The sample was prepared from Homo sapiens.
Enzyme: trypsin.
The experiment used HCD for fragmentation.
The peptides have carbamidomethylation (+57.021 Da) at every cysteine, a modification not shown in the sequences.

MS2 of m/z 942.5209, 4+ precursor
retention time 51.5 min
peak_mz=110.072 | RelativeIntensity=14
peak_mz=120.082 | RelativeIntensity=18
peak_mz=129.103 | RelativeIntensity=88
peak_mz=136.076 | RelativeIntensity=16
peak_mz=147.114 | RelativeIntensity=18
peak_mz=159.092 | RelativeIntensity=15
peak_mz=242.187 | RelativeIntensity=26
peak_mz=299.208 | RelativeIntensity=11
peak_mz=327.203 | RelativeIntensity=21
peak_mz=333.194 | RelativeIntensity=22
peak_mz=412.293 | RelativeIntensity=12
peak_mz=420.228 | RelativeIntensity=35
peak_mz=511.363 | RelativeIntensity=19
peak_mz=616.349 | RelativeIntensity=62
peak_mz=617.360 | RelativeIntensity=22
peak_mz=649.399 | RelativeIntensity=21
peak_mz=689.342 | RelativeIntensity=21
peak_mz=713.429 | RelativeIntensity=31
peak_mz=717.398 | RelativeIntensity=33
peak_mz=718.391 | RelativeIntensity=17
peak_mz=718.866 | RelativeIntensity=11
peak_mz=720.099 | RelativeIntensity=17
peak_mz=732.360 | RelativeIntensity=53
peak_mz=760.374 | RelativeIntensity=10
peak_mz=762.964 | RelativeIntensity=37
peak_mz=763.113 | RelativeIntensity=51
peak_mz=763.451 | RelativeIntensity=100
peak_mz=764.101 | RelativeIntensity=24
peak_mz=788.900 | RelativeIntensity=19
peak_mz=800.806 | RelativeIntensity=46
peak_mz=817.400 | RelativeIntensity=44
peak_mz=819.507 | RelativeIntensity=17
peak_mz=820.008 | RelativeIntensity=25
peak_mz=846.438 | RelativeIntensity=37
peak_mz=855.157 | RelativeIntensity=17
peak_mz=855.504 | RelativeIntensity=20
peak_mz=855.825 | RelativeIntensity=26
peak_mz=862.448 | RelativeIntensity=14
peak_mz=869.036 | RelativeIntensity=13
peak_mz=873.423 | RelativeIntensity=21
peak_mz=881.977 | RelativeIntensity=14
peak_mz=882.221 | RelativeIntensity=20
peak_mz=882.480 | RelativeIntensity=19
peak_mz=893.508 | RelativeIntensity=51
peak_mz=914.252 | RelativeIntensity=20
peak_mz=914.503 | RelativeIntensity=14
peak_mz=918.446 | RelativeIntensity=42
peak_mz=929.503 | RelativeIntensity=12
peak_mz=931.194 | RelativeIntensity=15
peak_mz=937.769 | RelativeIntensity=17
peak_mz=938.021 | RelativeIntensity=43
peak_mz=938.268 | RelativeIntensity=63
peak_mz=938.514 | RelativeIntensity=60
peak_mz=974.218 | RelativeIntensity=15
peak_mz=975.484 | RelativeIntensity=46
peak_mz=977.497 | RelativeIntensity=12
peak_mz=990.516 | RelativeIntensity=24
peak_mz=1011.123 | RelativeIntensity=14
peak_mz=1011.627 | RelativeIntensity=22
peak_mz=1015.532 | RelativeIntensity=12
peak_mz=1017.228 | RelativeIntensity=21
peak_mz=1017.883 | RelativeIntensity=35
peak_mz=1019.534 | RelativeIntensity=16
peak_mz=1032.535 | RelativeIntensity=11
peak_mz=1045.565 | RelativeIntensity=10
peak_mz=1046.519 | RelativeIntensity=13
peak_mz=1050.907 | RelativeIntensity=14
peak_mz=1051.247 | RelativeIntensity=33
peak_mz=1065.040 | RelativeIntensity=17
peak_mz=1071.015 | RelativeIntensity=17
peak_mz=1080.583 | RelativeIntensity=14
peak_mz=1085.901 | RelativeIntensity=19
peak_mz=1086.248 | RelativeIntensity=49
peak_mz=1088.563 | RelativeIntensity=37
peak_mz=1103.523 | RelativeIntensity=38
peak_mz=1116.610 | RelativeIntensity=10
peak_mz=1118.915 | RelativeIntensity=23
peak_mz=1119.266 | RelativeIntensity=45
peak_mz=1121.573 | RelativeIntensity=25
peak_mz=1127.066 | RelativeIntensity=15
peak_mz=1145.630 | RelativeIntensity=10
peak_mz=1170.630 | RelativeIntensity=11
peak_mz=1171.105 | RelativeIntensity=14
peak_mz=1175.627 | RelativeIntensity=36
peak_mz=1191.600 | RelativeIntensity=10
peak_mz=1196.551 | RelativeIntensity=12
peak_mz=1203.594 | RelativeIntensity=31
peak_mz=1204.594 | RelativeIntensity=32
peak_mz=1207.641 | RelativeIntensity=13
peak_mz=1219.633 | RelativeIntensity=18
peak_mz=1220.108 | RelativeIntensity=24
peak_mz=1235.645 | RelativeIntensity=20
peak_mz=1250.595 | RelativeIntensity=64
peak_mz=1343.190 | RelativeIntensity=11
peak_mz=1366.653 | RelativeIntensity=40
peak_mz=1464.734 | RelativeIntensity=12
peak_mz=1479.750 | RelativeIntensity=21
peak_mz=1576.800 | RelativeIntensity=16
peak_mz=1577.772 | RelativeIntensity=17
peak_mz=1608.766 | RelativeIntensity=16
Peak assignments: y1+ +K at 147.114, y2+ +W at 333.194, y3+ +S at 420.228, y5+ +PV at 616.349, y6+ +T at 717.398, y7+ +E at 846.438, y8+ +E at 975.484, y9+ +L at 1088.563, y10+ +D at 1203.594, y11+ +Y at 1366.653, y12+ +L at 1479.750, y13+ +E at 1608.766, y14++ +H at 873.423, y18++ at 1065.040, y19++ +I at 1121.573, y20++ +V at 1171.105, y28+++ at 1085.901, y29+++ +V at 1118.915, y31+++ +GL at 1175.627, y31++++ at 881.977, b2+ +LK at 242.187, b3+ +G at 299.208, b4+ +L at 412.293, b5+ +V at 511.363, b12++ at 649.399, b13++ +Q at 713.429, b14++ +V at 762.964, b15++ +I at 819.507, b16++ +V at 869.036, b19++ +QGV at 1011.123, b20+++ +H at 720.099, b21+++ +E at 763.113, b22+++ +L at 800.806, b23+++ +Y at 855.157, b24+++ +D at 893.508, b25+++ +L at 931.194, b26+++ +E at 974.218, b27+++ +E at 1017.228, b28+++ +T at 1050.907, y1-H2O+ at 129.103, prec-H2O++++ at 937.769, prec-NH3++++ at 938.021, imm(H) at 110.072, imm(Y) at 136.076, imm(W) at 159.092, b21+++ M+1 at 763.451, b15++ M+1 at 820.008, y31++++ M+1 at 882.221, y31++++ M+2 at 882.480, prec-NH3++++ M+1 at 938.268, prec-NH3++++ M+2 at 938.514, b19++ M+1 at 1011.627, b28+++ M+1 at 1051.247, y10+ M+1 at 1204.594
Leading candidate: LKGLVSIKDKSQQVIVQGVHELYDLEETPVSWK selected as M+1 (very likely, 90%)
Mods: none; Formula: C171H277N43O52; Bond coverage: 22 of 32; Observed mass: 3766.054 Da (M+1 peak); Order taken from the database: L1-K2, S6-Q12, Q17-V19, P29-V30